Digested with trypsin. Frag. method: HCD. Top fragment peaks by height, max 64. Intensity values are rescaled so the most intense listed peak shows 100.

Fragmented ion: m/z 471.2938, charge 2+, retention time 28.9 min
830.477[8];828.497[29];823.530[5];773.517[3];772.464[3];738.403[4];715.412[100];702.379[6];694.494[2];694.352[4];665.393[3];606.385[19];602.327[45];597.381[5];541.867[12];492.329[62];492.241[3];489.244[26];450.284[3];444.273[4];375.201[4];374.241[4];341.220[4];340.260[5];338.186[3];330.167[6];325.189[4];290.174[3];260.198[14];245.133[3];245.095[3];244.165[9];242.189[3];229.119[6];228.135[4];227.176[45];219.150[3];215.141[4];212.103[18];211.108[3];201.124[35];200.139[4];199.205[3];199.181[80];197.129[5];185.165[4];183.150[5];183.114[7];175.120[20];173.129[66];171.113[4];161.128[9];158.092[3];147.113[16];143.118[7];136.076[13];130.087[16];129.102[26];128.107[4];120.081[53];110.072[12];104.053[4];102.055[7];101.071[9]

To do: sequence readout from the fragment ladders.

The precursor m/z of 471.2938 at charge 2+ translates to a neutral mass of 940.573 Da.

y series, read from the C-terminus, starting from water plus a proton (19.018):
y1 175.120: +156.102 = R
y3 375.201: +200.081 = perhaps A + E (order unknown)
y4 489.244: +114.043 = N
y5 602.327: +113.083 = L/I
y6 715.412: +113.085 = L/I
y7 828.497: +113.085 = L/I
Step from the final y ion to the whole peptide (MH+): 113.08 = L/I

Stepping through the b ions from the N-terminus, beginning from a proton (1.007):
b2 227.176: +226.169 = possibly L/I + L/I
b3 340.260: +113.084 = L/I

So far the sequence reads LLLLN[200.081 Da]R, with masses in place of the unread parts. Read L as L or I.

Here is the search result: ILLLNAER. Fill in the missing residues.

- AE: calculated 200.080, observed 200.081
Total: 940.571 Da calculated, 940.573 Da from the precursor.

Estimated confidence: 99%
Peak identities:
102.055 → immonium E
158.092 → y1-17
175.120 → y1
199.181 → a2
227.176 → b2
340.260 → b3
341.220 → internal LLN
375.201 → y3
489.244 → y4
602.327 → y5
715.412 → y6
828.497 → y7